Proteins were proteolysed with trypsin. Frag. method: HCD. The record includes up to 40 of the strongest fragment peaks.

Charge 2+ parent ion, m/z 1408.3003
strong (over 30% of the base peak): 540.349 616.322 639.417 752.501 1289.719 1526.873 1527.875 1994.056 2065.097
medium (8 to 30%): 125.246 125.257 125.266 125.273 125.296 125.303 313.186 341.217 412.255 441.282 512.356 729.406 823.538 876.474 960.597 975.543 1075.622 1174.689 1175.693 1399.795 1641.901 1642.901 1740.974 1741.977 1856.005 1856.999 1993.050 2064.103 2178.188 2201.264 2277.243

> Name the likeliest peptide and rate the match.
KAQLVVIAHDVDPIELVVFLPALC[Carbamidomethyl]R 0.99

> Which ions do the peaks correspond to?
internal-AQL = 313.186; internal-QLV = 341.217; internal-AQLV = 412.255; b4 = 441.282; a5 = 512.356; b5 = 540.349; y5 = 616.322; b6 = 639.417; y6 = 729.406; b7 = 752.501; b8 = 823.538; y7 = 876.474; b9 = 960.597; y8 = 975.543; b10 = 1075.622; b11 = 1174.689; b11+i = 1175.693; b12 = 1289.719; precursor-NH3^2 = 1399.795; y13 = 1526.873; y13+i = 1527.875; y14 = 1641.901; y14+i = 1642.901; y15 = 1740.974; b16 = 1741.977; y16 = 1856.005; y16+i = 1856.999; y17 = 1993.050; y18 = 2064.103

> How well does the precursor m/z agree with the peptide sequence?
Using the theoretical m/z of 1408.2988, one obtains an error of +1.1 ppm.

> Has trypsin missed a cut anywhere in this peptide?
Count: 1. Location: after K1.